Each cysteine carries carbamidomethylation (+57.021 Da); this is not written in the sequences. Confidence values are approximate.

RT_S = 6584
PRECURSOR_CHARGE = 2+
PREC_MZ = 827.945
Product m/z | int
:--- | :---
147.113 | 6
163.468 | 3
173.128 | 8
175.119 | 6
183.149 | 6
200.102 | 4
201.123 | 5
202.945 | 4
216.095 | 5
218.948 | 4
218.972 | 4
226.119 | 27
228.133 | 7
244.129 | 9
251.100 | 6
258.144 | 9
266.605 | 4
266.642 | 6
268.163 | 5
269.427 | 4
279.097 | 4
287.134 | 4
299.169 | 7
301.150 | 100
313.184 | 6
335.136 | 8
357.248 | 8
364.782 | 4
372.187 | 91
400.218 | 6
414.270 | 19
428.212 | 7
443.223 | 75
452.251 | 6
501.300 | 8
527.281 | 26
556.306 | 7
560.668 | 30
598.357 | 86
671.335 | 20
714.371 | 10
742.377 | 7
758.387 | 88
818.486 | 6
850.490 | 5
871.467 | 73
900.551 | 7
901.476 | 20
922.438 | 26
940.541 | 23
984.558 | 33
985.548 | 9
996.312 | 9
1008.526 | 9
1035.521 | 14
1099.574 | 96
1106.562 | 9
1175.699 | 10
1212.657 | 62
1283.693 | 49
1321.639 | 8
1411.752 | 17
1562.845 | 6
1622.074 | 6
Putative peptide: [+43.0058]-TVGAALDILCPSGPIK
Confidence: 99%
Chemical formula: C72H123N19O23S | Backbone bonds with an ion: 13 of 15 | From protein: Beta-galactosidase (GLB1, P16278) | Species: Homo sapiens
Marked peaks:
y1: 147.113
int GAA: 200.102
b2-H2O: 226.119
int VGA: 228.133
b2: 244.129
int GPI: 268.163
int VGAA: 299.169
b3: 301.150
int GAAL: 313.184
y3: 357.248
b4: 372.187
y4: 414.270
b5: 443.223
int PSGPI: 452.251
y5: 501.300
b6: 556.306
y6: 598.357
b7: 671.335
y7: 758.387
y8: 871.467
y9: 984.558
y10: 1099.574
y11: 1212.657
y12: 1283.693
y14: 1411.752

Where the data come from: The material is from Homo sapiens. Experimental condition: strain: NB4; material: cells; medium: RPMI-1640; method: label-free nanoLC-MS/MS, Q Exactive, Top10 HCD. For digestion, trypsin was used. MS/MS fragmentation: HCD.